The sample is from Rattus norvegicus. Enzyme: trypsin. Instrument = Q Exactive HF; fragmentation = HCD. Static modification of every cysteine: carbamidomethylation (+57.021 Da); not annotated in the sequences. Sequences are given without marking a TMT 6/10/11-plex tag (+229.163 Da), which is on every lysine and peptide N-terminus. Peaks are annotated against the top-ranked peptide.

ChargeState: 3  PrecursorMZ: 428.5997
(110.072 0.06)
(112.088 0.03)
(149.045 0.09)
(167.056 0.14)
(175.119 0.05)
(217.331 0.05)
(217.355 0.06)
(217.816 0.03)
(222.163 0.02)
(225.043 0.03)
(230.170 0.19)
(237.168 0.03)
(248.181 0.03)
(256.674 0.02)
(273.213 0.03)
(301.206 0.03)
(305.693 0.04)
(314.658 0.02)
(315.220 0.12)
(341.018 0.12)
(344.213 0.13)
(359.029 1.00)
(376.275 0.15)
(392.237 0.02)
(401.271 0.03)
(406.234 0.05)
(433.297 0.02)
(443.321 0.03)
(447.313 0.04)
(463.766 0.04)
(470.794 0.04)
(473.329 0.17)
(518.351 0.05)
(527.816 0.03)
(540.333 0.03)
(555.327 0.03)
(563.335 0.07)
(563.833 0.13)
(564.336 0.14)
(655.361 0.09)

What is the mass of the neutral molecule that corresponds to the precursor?
1282.777 Da; that is (m/z − 1.00728) times 3.

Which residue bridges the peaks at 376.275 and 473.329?
gap=97.054; residue=proline (P); residue mass=97.053

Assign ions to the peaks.
| m/z | ion |
|---|---|
| 376.28 | y1 |
| 473.33 | y2 |
| 237.17 | y2(2+) |
| 315.22 | y3(2+) |
| 470.79 | y6(2+) |
| 344.21 | b1 |
| 540.33 | b3 |
| 655.36 | b4 |
| 406.23 | b5(2+) |
| 112.09 | immonium R-17 |
| 230.17 | whole tag |

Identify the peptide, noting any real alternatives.
NPVDRPK
P(correct): 98%
Also possible: none in contention

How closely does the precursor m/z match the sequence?
By calculation the m/z is 428.5994, which means an error of +0.7 ppm.